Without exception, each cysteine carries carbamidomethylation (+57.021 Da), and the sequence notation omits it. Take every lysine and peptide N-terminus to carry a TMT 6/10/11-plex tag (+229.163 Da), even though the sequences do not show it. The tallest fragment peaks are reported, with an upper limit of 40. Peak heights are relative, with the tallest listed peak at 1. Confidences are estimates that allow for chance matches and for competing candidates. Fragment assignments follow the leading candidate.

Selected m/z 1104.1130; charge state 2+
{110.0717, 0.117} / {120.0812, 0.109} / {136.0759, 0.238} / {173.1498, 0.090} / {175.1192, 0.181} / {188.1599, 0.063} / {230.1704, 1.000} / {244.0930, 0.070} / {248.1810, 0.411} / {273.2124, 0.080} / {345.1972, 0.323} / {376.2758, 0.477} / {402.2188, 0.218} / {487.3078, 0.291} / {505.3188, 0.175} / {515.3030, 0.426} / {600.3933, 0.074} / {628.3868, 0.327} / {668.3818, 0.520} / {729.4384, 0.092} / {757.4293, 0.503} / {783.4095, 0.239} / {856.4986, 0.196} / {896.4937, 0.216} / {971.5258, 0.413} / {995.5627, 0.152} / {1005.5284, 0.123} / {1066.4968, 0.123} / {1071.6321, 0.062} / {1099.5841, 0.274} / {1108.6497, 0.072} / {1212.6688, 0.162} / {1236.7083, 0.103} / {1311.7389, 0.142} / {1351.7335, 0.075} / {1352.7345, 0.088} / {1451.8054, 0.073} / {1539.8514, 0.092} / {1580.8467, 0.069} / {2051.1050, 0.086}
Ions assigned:
136.0759,immonium Y
230.1704,tag ion
244.0930,internal DQ
345.1972,b1
376.2758,y1
402.2188,b2
487.3078,a3
505.3188,y2
515.3030,b3
600.3933,a4
628.3868,b4
668.3818,y3
729.4384,a5
757.4293,b5
783.4095,y4
856.4986,b6
896.4937,y5
971.5258,b7
995.5627,y6
1099.5841,b8
1108.6497,y7
1212.6688,b9
1236.7083,y8
1311.7389,b10
1351.7335,y9
1352.7345,y9 isotope
1539.8514,b12
Candidate sequences:
1. DGLLEVDQLVIDYEK (prob. 99%)
Elemental formula: C94[13C]8H165N19[15N]2O32; Error: -1.1 ppm; Matched intensity: 81%; Bond coverage: 14 of 14; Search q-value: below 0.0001; Protein's organism: Synechococcus elongatus; Precursor neutral mass: 2206.211 Da

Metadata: Taxonomy: Synechococcus elongatus PCC 7942 = FACHB-805. Recorded for this sample: strain: PCC 7942; method: TMT labelling, nanoLC-MS/MS Q Exactive HF-X, HCD DDA; mixed conditions: uninduced, 2 h induced, 4 h induced degron system (3 replicates each). Proteins were digested with trypsin.